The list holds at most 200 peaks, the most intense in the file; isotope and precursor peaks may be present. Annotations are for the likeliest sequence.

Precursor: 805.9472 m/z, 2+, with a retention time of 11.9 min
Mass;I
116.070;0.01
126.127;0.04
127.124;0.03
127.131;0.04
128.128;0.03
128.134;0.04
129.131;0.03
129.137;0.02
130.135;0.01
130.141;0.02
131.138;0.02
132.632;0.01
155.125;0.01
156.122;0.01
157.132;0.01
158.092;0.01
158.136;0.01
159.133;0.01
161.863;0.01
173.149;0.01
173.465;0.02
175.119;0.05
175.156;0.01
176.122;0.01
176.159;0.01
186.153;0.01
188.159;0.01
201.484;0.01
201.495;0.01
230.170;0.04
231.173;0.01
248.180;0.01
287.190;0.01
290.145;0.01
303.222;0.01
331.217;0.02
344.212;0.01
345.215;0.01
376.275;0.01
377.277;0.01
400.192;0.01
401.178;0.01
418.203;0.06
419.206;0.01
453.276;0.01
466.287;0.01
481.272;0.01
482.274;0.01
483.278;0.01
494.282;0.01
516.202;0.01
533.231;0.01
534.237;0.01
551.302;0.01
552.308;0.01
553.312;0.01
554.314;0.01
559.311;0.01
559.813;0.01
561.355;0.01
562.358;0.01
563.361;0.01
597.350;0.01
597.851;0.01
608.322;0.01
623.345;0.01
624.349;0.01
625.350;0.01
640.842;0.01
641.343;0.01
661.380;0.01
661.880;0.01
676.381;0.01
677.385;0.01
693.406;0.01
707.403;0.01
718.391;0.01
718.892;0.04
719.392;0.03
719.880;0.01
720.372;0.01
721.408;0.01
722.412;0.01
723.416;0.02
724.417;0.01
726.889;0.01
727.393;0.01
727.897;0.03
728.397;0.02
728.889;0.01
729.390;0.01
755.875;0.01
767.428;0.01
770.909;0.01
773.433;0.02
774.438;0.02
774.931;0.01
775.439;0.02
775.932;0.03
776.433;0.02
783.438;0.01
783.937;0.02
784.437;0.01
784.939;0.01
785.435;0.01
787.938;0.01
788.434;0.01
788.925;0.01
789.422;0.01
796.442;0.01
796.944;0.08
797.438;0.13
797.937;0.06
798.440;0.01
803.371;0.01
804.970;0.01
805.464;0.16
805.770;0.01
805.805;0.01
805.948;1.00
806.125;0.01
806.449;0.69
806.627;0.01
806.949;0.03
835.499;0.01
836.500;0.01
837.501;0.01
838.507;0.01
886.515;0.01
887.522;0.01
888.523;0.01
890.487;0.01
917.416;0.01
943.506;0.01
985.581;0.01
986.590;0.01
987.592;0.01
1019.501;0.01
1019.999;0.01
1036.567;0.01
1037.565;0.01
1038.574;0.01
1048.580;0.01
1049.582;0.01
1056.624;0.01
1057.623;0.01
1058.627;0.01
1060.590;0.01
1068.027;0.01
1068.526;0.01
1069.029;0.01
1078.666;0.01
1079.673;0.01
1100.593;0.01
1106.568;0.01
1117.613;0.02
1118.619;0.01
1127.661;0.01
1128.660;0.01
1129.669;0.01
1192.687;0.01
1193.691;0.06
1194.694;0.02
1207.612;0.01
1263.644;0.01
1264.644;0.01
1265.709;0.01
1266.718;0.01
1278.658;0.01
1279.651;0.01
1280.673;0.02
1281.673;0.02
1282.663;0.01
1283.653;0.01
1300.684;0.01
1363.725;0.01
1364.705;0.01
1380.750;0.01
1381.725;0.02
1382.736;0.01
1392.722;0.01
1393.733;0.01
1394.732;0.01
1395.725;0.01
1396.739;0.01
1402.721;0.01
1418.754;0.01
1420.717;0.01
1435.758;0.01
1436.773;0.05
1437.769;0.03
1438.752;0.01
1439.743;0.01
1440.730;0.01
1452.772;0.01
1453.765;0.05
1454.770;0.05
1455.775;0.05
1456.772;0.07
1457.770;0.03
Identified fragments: 805.948 -> precursor++, 806.449 -> precursor++ isotope, 797.438 -> precursor-NH3++, 796.944 -> precursor-H2O++, 418.203 -> y3, 797.937 -> precursor-NH3++ isotope, 1193.691 -> b7, 1436.773 -> b9, 175.119 -> y1, 127.131 -> reporter ion, 718.892 -> b9++, 230.170 -> intact tag, 126.127 -> reporter ion, 128.134 -> reporter ion, 128.128 -> reporter ion, 129.131 -> reporter ion, 127.124 -> reporter ion, 1437.769 -> b9 isotope, 719.392 -> b9++ isotope, 806.949 -> precursor++ 2nd isotope, 129.137 -> reporter ion, 1280.673 -> y9, 1194.694 -> b7 isotope, 130.141 -> reporter ion, 131.138 -> reporter ion, 331.217 -> b1, 1281.673 -> y9 isotope, 1117.613 -> y8, 597.350 -> b7++, 419.206 -> y3 isotope, 494.282 -> b2, 303.222 -> a1, 1060.590 -> y7, 640.842 -> y9++, 400.192 -> y3-H2O, 1078.666 -> b6, 533.231 -> y4, 231.173 -> intact tag isotope, 890.487 -> y5, 597.851 -> b7++ isotope, 721.408 -> b5, 608.322 -> b4, 641.343 -> y9++ isotope, 551.302 -> b3, 1263.644 -> y9-NH3, 290.145 -> y2, 559.311 -> y8++, 401.178 -> y3-NH3, 1100.593 -> y8-NH3, 1264.644 -> y9-NH3 isotope, 661.380 -> b8++, 130.135 -> reporter ion, 158.092 -> y1-NH3, 559.813 -> y8++ isotope, 466.287 -> a2, 176.122 -> y1 isotope, 1418.754 -> b9-H2O, 798.440 -> precursor-NH3++ 2nd isotope, 534.237 -> y4 isotope, 1079.673 -> b6 isotope, 516.202 -> y4-NH3, 661.880 -> b8++ isotope
Plausible peptides: {"(tmt)-TYGGLK(tmt)DQDR": "confident, 99%"}
PTMs: a TMT 6/10/11-plex tag on the N-terminus and a TMT 6/10/11-plex tag on K6 | Molecular formula: C64[13C]8H117N17[15N]2O22 | Calculated mass: 1609.8830 Da | Bond coverage: 9 of 9 | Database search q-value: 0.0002 | Order not fixed by the main ion series: none
Probably co-isolated: (tmt)-NHAAVLPDANK(tmt)/2 at m/z 804.47, with 376.275 -> y1, 481.272 -> b2, 552.308 -> b3, 561.355 -> y3, 623.345 -> b4, 676.381 -> y4, 722.412 -> b5, 773.433 -> y5, 835.499 -> b6, 886.515 -> y6, 985.581 -> y7, 1056.624 -> y8, 1118.619 -> b9, 1127.661 -> y9

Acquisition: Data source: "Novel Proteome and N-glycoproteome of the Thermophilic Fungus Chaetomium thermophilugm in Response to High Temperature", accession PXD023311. The sample under study is from Thermochaetoides thermophila. Sample conditions: strain: CGMCC 3.17990; material: mycelium; medium: CCM medium; time: 3 days growth; temperature: 30, 50 and 55 °C mixed in one TMT set; fraction: 3. Digested with trypsin. How were the spectra acquired? On Q Exactive Plus, using HCD.